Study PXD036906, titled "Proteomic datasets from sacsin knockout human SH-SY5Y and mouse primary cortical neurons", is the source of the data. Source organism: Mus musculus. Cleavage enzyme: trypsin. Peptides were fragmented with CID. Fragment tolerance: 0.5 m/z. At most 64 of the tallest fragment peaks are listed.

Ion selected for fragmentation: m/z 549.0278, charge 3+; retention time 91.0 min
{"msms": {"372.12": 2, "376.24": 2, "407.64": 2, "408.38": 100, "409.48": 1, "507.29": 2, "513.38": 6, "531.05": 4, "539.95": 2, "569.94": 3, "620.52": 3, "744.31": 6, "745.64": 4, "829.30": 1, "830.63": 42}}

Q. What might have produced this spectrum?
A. [+229.1629]-LK[+229.1629]DPLLMK[+229.1629] (confidence 0.99)

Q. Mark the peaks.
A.
y1: 376.24
b3^2+: 408.38
y2: 507.29
b5^2+: 513.38
b6^2+: 569.94
y3: 620.52
y5: 830.63

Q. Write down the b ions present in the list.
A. b3, b5 and b6.